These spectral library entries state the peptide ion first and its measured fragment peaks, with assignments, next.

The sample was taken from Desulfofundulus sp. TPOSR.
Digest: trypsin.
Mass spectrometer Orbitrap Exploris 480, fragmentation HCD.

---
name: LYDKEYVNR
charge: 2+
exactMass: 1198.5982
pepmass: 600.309
m_z: [129.103,130.087,136.076,147.114,175.121,215.141,226.120,243.135,244.133,249.161,277.160,289.164,372.226,388.235,392.184,396.212,404.721,453.726,462.235,479.281,503.258,534.762,543.767,551.296,591.325,591.819,602.335,621.321,631.318,649.322,680.339,730.432,762.039,808.437,858.491,906.442,923.460,923.669,957.563,1086.541]
I: [37,5,41,7,12,12,28,7,14,48,6,5,100,9,8,5,16,6,25,4,4,6,33,38,12,13,10,5,4,5,60,10,5,30,11,7,77,5,6,12]
assignment: [null,null,"Imm-Y",null,"y1",null,null,null,"internal DK","a2","b2","y2",null,"y3","b3","y6-17^2","y6^2","y7-17^2","y7^2",null,"b4-17","y8-18^2","y8^2","y4",null,null,null,null,"b5-18","b5","y5",null,null,"y6",null,"y7-17","y7",null,null,"y8"]
Match confidence: secure

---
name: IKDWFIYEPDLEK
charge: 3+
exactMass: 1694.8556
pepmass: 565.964
m_z: [102.056,104.054,120.082,129.103,130.067,136.076,137.912,147.114,150.059,159.093,175.090,199.182,213.088,265.119,276.158,293.115,301.166,302.117,331.689,388.238,389.242,406.200,449.189,455.213,480.235,486.257,577.284,601.322,605.278,640.383,662.376,690.363,712.356,730.367,731.361,772.335,803.450,882.513,893.435,904.378]
I: [10,16,31,23,7,51,6,6,6,12,8,7,8,7,8,7,10,9,11,8,11,6,18,9,8,6,10,100,12,8,6,29,16,19,7,7,16,19,39,6]
assignment: ["Imm-E",null,"Imm-F","y1-18","y2-17^2","Imm-Y",null,"y1",null,"Imm-W",null,null,"internal PD","internal YE-28","y2","internal YE","y5^2","internal DW",null,null,"y3","internal IYE","internal DWF","internal EPDL",null,"y4-18","internal KDWF","y5",null,null,"a5","b5","y6-18","y6",null,null,"b6",null,"y7",null]
Match confidence: secure